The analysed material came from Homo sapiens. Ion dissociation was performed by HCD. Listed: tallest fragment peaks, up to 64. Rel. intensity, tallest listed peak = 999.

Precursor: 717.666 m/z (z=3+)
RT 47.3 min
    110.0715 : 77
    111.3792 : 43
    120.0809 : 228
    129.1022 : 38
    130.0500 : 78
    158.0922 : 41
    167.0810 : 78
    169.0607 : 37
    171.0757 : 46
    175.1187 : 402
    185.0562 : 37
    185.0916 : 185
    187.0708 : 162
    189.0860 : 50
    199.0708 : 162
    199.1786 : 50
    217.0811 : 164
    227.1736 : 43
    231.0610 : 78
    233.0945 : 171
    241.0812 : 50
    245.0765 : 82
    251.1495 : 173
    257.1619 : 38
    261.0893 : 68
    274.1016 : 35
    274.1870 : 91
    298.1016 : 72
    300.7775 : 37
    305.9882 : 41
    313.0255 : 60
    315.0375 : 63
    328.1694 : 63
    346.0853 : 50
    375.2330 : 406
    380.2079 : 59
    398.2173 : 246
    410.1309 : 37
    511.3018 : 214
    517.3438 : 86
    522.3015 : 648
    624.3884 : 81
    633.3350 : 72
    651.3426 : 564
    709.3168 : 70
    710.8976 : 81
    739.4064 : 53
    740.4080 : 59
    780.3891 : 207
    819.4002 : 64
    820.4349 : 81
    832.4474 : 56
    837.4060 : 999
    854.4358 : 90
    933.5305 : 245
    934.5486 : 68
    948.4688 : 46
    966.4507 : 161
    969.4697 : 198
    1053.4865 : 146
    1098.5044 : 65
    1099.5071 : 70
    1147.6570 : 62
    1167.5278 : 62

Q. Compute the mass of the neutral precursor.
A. 2149.976 Da. Working: subtract the proton mass 1.00728 from the m/z, then multiply by 3.

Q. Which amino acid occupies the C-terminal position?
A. R, that is, arginine.

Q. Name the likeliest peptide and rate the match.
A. {"FIHLLDDDESEGEEFTVR": 0.99}

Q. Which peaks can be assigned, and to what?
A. y1 at 175.1187; y2 at 274.1870; y3 at 375.2330; y4 at 522.3015; y5 at 651.3426; y6 at 780.3891; y7 at 837.4060; y8 at 966.4507; y9 at 1053.4865; b3 at 398.2173; b4 at 511.3018; b5 at 624.3884; b6 at 739.4064; b7 at 854.4358; b8 at 969.4697; b9 at 1098.5044; y1-NH3 at 158.0922; y2-NH3 at 257.1619; y5-H2O at 633.3350; y7-H2O at 819.4002; b3-H2O at 380.2079; b10-H2O at 1167.5278; int. EG-H2O at 169.0607; int. EG at 187.0708; int. ES-CO at 189.0860; int. ES-H2O at 199.0708; int. LL-CO at 199.1786; int. ES at 217.0811; int. LL at 227.1736; int. DD at 231.0610; int. DE at 245.0765; int. IH at 251.1495; int. SEG at 274.1016; int. DDD at 346.0853; immonium H at 110.0715; immonium F at 120.0809; b9 isotope at 1099.5071

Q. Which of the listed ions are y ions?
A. y1, y2, y3, y4, y5, y6, y7, y8 and y9.

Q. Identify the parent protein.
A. Recombining binding protein suppressor of hairless (RBPJ, Q06330), residues 221 to 238.

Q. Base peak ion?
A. Ion y7 is the peak at m/z 837.4060: the last 7 residues (GEEFTVR), charge 1+.

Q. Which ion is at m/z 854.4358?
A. Ion b7 is the peak at m/z 854.4358: the first 7 residues (FIHLLDD), charge 1+.